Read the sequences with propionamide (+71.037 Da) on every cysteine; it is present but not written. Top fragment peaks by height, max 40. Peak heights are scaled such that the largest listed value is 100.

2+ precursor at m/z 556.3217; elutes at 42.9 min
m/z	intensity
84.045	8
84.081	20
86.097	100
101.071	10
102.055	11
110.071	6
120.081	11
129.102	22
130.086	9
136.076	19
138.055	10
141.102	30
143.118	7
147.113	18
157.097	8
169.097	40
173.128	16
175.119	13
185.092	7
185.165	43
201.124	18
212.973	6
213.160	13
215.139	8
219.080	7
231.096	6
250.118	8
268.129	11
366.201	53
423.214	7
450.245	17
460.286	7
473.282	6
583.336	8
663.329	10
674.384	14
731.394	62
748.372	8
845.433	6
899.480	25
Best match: VIPAPGTSLEK, probability 0.90
Mods: none
Chemical formula: C50H86N12O16
Calculated monoisotopic mass: 1110.6285 Da
Explained intensity: 71%
Backbone bonds with an ion: 3 of 10
Protein match: AAA+ ATPase domain-containing protein (LOC532875, A0AAA9T341)
Taxon: Bos taurus
Residues the ladder does not order: V1-I2, P3-A4, P5-E10
Assignments: y(1) 147.11; y(7) 731.39; y(7)^2+ 366.20; y(9) 899.48; y(9)^2+ 450.25; b(2) 213.16; y(1)-H2O 129.10; y(1)-NH3 130.09; a(2) 185.17; int(PA-CO) 141.10; int(PA) 169.10; int(SL-CO) 173.13; int(SL) 201.12; E-H2O immonium 84.05; K-NH3 immonium 84.08; L/I immonium 86.10; E immonium 102.06

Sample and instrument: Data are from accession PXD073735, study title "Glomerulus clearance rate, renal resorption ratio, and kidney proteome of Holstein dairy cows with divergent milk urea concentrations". The origin of the sample is Bos taurus. Sample conditions: strain: German Holstein; material: kidney cortex and medulla; medium: total mixed ration, 15% crude protein. Proteolysis: trypsin. Spectrometer: Q Exactive HF.